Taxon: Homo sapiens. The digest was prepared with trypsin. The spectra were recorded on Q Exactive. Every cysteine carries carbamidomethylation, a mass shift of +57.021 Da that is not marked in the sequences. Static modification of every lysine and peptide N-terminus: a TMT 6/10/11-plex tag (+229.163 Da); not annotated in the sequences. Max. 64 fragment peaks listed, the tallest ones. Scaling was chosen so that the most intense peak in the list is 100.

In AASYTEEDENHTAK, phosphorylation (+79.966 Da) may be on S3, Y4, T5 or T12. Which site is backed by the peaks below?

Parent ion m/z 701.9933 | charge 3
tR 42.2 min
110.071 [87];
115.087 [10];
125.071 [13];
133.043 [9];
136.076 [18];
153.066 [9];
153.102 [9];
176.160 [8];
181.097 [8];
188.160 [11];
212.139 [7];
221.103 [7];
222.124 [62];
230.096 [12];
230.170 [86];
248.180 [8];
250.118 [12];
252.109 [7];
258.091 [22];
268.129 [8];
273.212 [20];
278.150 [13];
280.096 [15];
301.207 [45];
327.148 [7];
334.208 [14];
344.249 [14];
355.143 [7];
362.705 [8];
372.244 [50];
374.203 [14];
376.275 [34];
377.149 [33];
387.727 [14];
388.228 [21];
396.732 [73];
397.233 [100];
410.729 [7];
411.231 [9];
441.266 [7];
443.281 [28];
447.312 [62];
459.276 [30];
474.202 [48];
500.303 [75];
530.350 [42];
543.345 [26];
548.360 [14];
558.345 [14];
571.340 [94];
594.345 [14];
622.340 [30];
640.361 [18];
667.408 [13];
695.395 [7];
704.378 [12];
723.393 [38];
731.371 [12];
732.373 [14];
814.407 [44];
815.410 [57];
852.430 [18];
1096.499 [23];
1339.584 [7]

The modification lies on T12, hence AASYTEEDENHT[Phospho]AK. With the modification on T12 there is a fit to b5 at 723.393, b6 at 852.430 and b8 at 1096.499; with it on T5 there is not. The signal assigned to b4 at 622.340, b5 at 723.393 and b8 at 1096.499 is compatible with T12 and not with Y4. Judged by b3 at 459.276, b4 at 622.340 and b5 at 723.393, the fit is to T12 and not to S3.

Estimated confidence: 99%
Peak labels: 376.28 y1, 447.31 y2, 301.21 b1, 372.24 b2, 459.28 b3, 622.34 b4, 723.39 b5, 852.43 b6, 1096.50 b8, 1339.58 b10, 530.35 y3-H3PO4, 667.41 y4-H3PO4, 334.21 y4-H3PO4^2, 441.27 b3-H2O, 273.21 a1, 344.25 a2, 594.35 a4, 695.40 a5, 110.07 immonium H, 136.08 immonium Y, 230.17 intact tag